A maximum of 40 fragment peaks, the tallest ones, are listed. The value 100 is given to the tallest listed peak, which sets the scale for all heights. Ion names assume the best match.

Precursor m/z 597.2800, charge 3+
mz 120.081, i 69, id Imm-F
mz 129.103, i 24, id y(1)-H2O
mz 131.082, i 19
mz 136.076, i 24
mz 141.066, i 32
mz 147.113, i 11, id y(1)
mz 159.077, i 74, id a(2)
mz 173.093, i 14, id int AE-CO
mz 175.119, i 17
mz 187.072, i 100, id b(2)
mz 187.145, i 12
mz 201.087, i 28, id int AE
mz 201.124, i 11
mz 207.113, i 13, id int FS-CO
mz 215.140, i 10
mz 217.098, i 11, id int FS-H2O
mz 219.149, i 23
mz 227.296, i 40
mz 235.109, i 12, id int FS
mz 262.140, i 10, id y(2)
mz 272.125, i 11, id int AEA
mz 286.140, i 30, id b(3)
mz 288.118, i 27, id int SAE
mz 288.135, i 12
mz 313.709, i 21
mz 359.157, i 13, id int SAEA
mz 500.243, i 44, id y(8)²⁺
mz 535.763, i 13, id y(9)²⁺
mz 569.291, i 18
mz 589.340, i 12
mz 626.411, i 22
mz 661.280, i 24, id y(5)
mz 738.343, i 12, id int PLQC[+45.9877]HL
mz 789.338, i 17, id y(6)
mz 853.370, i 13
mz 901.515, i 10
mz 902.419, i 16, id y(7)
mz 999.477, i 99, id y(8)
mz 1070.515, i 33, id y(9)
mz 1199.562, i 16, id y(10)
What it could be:
1) GEVFSAEAPLQC[+45.9877]HLDK, 99%
Modifications: methylthio (MMTS) blocking on C12
Formula: C77H120N20O25S2
Calculated monoisotopic mass: 1788.8175 Da
Mass error: +0.4 ppm
Cleavages seen: 10 of 15
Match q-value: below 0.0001
Observed mass: 1788.818 Da

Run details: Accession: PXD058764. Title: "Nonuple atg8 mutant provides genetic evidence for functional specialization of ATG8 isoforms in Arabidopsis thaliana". The sample was obtained from Arabidopsis thaliana. Recorded for this sample: strain: Col-0; material: seedlings, 7-day-old; extract: streptavidin pull-down of biotinylated proteins, on-bead trypsin digest. Enzyme: trypsin. Mass spectrometer Orbitrap Exploris 480, fragmentation HCD.